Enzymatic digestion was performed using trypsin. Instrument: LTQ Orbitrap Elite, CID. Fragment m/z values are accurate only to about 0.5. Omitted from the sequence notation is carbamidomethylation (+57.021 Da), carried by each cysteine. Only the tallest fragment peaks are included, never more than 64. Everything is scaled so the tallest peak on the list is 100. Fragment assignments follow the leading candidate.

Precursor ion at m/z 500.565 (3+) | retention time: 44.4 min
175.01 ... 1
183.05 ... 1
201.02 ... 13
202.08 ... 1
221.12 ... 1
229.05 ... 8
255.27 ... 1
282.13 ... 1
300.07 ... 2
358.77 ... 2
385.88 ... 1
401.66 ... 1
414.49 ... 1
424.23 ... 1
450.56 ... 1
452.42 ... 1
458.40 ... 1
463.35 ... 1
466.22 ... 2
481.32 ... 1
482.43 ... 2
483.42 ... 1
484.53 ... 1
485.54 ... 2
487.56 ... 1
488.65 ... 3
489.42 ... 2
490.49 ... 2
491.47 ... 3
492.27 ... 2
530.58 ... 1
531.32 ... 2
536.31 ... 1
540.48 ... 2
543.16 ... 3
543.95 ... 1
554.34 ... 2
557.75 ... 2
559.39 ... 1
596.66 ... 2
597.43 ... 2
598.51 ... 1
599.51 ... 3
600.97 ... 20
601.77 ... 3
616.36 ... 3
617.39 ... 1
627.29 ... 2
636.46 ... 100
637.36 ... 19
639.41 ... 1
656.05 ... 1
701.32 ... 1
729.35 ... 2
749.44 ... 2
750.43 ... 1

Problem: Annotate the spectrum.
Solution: [(201.02, "a(2)"), (229.05, "b(2)"), (543.16, "y(9)^2"), (600.97, "y(10)^2"), (636.46, "y(11)^2")]

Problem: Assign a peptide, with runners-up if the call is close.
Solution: DLADDSLMETPHR - confident, 99%